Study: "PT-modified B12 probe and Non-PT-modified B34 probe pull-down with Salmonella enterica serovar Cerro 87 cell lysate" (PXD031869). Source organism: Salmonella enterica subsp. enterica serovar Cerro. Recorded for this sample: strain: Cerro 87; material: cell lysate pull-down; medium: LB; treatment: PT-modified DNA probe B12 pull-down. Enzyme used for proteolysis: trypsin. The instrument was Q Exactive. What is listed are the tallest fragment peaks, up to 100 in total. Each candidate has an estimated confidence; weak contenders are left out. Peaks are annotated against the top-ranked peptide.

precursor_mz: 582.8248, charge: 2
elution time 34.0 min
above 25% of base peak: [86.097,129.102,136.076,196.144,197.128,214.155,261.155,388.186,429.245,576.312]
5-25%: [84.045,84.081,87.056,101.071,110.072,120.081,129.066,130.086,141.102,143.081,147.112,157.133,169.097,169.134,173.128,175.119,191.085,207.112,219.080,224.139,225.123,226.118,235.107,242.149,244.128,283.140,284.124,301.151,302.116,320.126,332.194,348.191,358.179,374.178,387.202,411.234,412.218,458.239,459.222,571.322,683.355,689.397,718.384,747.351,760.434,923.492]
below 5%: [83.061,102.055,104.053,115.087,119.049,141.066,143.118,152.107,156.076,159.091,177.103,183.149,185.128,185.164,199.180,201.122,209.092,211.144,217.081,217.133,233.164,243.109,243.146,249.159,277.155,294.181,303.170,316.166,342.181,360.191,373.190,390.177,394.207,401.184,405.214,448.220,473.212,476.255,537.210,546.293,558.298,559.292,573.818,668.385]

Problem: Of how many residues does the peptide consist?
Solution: It contains 10 residues.

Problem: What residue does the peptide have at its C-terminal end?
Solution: Lysine, symbol K.

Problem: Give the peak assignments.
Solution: {"y1+": 147.112, "y2+": 261.155, "y3+": 332.194, "y4+": 429.245, "y5+": 576.312, "y6+": 689.397, "y7+": 760.434, "y8+": 923.492, "b2+": 242.149, "b3+": 405.214, "b4+": 476.255, "y1-H2O+": 129.102, "y1-NH3+": 130.086, "y2-H2O+": 243.146, "y2-NH3+": 244.128, "y4-H2O+": 411.234, "y4-NH3+": 412.218, "y5-NH3+": 559.292, "b2-H2O+": 224.139, "b2-NH3+": 225.123, "b3-H2O+": 387.202, "b3-NH3+": 388.186, "b4-H2O+": 458.239, "b4-NH3+": 459.222, "b5-H2O+": 571.322, "b6-H2O+": 718.384, "a1+": 101.071, "a2+": 214.155, "parent-H2O++": 573.818, "int(PA-CO)": 141.102, "int(AL-CO)": 157.133, "int(PA)": 169.097, "int(AL)": 185.128, "int(YA-CO)": 207.112, "int(YA)": 235.107, "int(IY-CO)": 249.159, "int(IY)": 277.155, "int(PAN)": 283.140, "int(FPA)": 316.166, "int(IYA)": 348.191, "imm Q-NH3": 84.045, "imm K-NH3": 84.081, "imm L/I": 86.097, "imm N": 87.056, "imm F": 120.081, "imm Y": 136.076}

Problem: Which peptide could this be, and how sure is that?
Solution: QIYALFPANK
ID confidence: 0.99

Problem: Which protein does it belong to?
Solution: LysR family transcriptional regulator (A6E75_08495, A0A2T9QBG3), residues 268 to 277.

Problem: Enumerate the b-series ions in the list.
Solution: b2, b3 and b4.

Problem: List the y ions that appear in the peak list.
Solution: y1, y2, y3, y4, y5, y6, y7 and y8.

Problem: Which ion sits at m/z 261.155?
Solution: The peak at m/z 261.155 comes from y2+, that is, the last 2 residues (NK), charge 1+.